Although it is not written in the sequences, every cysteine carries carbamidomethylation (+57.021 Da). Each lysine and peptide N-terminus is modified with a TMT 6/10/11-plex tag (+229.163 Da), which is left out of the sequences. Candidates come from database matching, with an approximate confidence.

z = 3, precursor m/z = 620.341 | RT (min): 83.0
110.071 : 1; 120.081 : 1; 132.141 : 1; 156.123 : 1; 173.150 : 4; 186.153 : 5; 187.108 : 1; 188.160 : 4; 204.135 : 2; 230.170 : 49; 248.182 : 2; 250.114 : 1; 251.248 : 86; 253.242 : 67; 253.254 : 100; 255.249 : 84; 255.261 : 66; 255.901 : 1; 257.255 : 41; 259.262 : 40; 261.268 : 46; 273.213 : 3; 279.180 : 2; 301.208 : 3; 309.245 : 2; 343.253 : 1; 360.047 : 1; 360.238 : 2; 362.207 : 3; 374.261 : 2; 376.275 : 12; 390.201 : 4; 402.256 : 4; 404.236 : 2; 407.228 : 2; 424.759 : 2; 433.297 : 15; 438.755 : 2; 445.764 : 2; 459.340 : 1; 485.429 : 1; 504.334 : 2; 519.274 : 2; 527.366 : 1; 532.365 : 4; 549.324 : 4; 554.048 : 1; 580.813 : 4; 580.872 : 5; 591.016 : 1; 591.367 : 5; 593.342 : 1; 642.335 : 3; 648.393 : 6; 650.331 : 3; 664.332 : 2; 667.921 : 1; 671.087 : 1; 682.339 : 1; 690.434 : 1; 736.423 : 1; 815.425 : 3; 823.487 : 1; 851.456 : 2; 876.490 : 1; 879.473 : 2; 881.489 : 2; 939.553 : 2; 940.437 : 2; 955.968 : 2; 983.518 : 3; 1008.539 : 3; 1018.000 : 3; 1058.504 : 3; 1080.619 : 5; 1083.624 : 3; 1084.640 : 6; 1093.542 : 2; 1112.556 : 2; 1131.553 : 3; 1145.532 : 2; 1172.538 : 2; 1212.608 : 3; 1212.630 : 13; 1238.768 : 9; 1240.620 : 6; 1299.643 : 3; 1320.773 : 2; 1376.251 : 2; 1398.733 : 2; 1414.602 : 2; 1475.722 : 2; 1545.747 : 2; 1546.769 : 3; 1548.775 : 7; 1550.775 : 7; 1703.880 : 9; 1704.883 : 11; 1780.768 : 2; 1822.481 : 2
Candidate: CKECGFSVGK
Probability correct: 90%
PTMs: only the fixed ones
Matched intensity: 13%
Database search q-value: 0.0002
Observed mass: 1858.001 Da
Order not shown by the fragments: G5-F6
Fragment annotation:
  120.08 immonium F
  230.17 whole tag
  362.21 a1+
  376.28 y1+
  390.20 b1+
  433.30 y2+
  438.76 b3++
  532.37 y3+
  664.33 b7++
  823.49 y6+
  983.52 y7+
  1112.56 y8+
  1212.63 a6+
  1240.62 b6+

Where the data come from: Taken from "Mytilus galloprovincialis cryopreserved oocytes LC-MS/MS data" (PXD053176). The biological material was derived from Mytilus galloprovincialis. Recorded for this sample: material: oocytes; multiplexed conditions: seawater control, DMSO 1.5 M, ethylene glycol 1.5 M, each cryoprotectant with flash freezing or monitored slow freezing; fraction: 6. The proteins had been digested by trypsin. The instrument in this experiment was LTQ Orbitrap Elite.